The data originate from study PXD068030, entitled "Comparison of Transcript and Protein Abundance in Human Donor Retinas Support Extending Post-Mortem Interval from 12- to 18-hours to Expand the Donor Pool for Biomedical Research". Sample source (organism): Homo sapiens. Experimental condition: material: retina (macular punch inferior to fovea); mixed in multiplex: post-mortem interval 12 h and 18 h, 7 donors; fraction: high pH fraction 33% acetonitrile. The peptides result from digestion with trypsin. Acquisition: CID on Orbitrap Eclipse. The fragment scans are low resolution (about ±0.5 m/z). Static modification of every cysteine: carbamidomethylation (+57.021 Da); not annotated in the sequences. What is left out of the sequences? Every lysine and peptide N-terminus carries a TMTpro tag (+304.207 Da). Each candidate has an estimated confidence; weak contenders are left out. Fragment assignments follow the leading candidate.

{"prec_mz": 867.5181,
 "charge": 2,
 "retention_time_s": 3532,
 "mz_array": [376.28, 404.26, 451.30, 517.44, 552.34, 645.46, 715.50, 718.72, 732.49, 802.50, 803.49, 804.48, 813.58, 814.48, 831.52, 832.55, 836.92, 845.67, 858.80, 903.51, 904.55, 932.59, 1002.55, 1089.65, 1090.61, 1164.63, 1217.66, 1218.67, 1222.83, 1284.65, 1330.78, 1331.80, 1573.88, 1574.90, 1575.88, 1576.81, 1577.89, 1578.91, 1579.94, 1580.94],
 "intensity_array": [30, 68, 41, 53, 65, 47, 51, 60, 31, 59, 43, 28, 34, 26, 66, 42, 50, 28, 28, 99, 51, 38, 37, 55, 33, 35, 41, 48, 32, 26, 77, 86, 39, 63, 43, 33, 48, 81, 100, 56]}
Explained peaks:
y1 451.30
y2 552.34
y3 715.50
y4 802.50
y5 903.51
y6 1002.55
y7 1089.65
y8 1217.66
y9 1330.78
b1 404.26
b2 517.44
b3 645.46
b4 732.49
b5 831.52
b6 932.59
b8-H2O 1164.63
a1 376.28
precursor-H2O^2 858.80
b5 M+1 832.55
y5 M+1 904.55
y7 M+1 1090.61
Best hit: VIQSVTSYTK (very strong, 99%)
Modified residues: only the fixed ones
Calculated mass: 1733.0220 Da
Error: -0.2 ppm
Bonds covered: 9 of 9
From protein: Auxilin (DNAJC6, O75061)
Measured neutral mass: 1733.022 Da
Order not shown by the fragments: none